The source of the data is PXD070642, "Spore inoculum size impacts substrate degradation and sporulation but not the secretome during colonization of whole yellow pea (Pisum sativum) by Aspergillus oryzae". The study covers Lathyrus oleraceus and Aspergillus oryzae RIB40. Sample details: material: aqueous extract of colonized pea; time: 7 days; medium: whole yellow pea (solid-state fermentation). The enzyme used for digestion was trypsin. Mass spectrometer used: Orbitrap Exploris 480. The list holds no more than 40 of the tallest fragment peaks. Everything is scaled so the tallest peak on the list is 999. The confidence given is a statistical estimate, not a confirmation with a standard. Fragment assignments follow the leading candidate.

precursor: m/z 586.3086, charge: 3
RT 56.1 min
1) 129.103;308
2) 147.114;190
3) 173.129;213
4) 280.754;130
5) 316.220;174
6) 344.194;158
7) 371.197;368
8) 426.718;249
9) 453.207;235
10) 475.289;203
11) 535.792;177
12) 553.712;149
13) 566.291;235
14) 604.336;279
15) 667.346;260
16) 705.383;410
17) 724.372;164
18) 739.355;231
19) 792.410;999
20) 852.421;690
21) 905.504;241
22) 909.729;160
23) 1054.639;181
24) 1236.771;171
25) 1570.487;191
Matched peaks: 147.114 is y1; 475.289 is y4; 604.336 is y5; 705.383 is y6; 792.410 is y7; 905.504 is y8; 453.207 is b4; 566.291 is b5; 667.346 is b6; 724.372 is b7; 852.421 is b8; 426.718 is b8^2+; 129.103 is y1-H2O; 344.194 is y3-H2O; 173.129 is a2; 371.197 is int(ELQ)
Leading candidate: SLHDLTGQLSTELQSK
Certainty: confident
Close rivals: none
Modifications: none; Elemental formula: C74H125N21O28; Theoretical neutral mass: 1755.9003 Da; Bonds covered: 10 of 15; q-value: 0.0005; Taxon: Aspergillus oryzae